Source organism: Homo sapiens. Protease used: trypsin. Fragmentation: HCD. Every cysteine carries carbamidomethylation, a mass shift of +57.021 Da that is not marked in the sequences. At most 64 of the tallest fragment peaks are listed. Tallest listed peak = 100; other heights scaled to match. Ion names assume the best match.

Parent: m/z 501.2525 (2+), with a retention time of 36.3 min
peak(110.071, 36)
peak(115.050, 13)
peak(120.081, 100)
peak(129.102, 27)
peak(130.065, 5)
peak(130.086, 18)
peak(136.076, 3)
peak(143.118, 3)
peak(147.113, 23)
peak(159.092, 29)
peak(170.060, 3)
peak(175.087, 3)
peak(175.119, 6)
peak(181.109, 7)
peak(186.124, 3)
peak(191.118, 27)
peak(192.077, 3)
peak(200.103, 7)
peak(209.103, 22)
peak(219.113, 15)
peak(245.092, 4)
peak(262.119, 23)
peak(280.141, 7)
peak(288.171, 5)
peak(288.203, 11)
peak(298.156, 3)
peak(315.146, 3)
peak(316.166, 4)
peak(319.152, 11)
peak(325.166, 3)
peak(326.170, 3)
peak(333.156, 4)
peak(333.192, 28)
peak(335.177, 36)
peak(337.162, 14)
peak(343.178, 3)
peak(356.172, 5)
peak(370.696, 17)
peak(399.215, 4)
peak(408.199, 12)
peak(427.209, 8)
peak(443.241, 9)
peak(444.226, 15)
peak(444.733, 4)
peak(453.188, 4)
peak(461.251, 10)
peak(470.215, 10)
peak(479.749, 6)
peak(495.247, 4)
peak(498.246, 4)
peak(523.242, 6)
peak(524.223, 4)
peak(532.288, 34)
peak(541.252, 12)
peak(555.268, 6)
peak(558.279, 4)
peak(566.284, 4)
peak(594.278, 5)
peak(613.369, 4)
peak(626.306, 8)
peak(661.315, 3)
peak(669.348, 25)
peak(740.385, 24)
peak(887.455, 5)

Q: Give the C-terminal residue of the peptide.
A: Lysine, K.

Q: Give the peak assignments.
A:
ion	m/z
y1 +K	147.11
y2 +W	333.19
y3 +Q	461.25
y4 +A	532.29
y5 +H	669.35
y5++	335.18
y6 +A	740.39
y6++	370.70
y7 +F	887.46
y7++	444.23
b1 +(+43.01)-A	115.05
b2 +F	262.12
b3 +A	333.16
b4 +H	470.22
b5 +A	541.25
y1-H2O	129.10
y1-NH3	130.09
y2-NH3	316.17
y3-H2O	443.24
b3-H2O	315.15
b5-H2O	523.24
int(AH-CO)	181.11
int(FA-CO)	191.12
int(AQ)	200.10
int(AH)	209.10
int(FA)	219.11
int(AHA)	280.14
int(HAQ)	337.16
int(FAH)	356.17
int(AHAQ)	408.20
int(FAHA)	427.21
imm(H)	110.07
imm(F)	120.08
imm(W)	159.09

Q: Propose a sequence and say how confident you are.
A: (+43.01)-AFAHAQWK (high, 99%)

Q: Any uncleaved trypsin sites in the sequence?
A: No, none.

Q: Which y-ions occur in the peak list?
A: y1, y2, y3, y4, y5, y6 and y7.